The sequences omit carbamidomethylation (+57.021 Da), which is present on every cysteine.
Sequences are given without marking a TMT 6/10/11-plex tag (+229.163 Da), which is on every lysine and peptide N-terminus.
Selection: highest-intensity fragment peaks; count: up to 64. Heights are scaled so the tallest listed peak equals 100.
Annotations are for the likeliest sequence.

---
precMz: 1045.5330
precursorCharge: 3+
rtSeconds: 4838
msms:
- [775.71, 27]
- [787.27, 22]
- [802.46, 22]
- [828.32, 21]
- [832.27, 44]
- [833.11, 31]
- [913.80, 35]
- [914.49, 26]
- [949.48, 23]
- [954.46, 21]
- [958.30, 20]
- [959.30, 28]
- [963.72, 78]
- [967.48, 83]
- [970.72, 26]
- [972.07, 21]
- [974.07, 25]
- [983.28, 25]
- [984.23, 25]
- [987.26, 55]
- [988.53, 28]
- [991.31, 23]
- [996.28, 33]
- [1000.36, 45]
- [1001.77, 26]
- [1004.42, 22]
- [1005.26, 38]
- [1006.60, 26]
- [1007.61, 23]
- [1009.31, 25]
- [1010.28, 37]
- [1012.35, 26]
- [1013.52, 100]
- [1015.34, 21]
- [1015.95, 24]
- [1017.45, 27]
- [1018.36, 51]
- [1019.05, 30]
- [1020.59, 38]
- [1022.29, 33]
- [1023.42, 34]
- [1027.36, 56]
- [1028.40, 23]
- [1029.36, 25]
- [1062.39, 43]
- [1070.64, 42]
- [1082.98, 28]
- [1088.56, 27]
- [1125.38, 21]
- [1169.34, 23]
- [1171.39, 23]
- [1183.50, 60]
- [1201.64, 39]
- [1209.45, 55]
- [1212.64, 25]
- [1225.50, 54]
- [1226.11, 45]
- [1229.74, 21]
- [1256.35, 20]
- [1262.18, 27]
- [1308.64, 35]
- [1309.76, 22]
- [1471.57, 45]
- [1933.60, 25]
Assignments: {"y9": 1005.26, "y10 +G": 1062.39, "y11 +F": 1209.45, "y12 +V": 1308.64, "y13 +Y": 1471.57, "y17²⁺": 967.48, "b5": 787.27, "b8 +TVT": 1088.56, "b9 +I": 1201.64, "b13²⁺": 832.27, "b14²⁺ +Y": 913.80, "b15²⁺ +V": 963.72, "b15-H2O²⁺": 954.46, "y12 isotope": 1309.76}
Ranking:
1. TLDEVTVTIPHDIYVFGTQENSVGDR - fairly confident, 90%
Formula: C135[13C]4H217N34[15N]O47 | Matched intensity: 27% | Cleavages seen: 8 of 25 | Measured neutral mass: 3133.577 Da | Order not shown by the fragments: T1-V5, T6-T8, P10-I13, T18-R26

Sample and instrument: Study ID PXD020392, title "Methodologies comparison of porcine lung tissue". The sample was obtained from Sus scrofa domesticus. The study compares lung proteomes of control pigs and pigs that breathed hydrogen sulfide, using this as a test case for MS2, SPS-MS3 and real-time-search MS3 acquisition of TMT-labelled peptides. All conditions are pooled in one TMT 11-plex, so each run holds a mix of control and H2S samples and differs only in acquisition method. Conditions of this sample: material: lung tissue; tmt mix: control and hydrogen sulfide inhalation lung samples; fraction: fraction 4. The sample was digested using trypsin. Acquired on Orbitrap Fusion Lumos with CID. Fragments were measured at unit resolution, so match them within 0.5 m/z.